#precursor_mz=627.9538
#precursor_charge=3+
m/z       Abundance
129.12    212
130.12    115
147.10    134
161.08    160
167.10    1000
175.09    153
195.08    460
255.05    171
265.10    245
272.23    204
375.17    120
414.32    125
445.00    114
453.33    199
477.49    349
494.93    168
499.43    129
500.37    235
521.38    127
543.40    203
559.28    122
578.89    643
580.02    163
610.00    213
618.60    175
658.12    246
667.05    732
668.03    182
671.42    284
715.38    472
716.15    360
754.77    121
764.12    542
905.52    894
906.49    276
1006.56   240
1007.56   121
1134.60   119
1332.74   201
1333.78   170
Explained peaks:
- 175.09: y1
- 272.23: y2
- 414.32: y4
- 543.40: y5
- 671.42: y6
- 905.52: y8
- 1006.56: y9
- 1134.60: y10
- 618.60: y11++
- 1332.74: y12
- 667.05: y12++
- 715.38: y13++
- 477.49: y13+++
- 494.93: y9-H2O++
- 658.12: y12-H2O++
- 445.00: y12+++ or y8-NH3++
- 453.33: y8++ or b4
- 906.49: y8 iso1
- 1007.56: y9 iso1
- 1333.78: y12 iso1
Call: TS(ph)PSPPTQTPHQEAAPR (prob. 65%); else TSPS(ph)PPTQTPHQEAAPR (prob. 30%); else T(ph)SPSPPTQTPHQEAAPR (prob. 5%)
Source protein: Anion exchange protein 2 (Slc4a2, P13808)
Protein's organism: Mus musculus

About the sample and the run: The sample analysed here came from Mus musculus. Data acquired on Orbitrap Fusion Lumos. Fragment masses are of low resolution, good to about 0.5 m/z.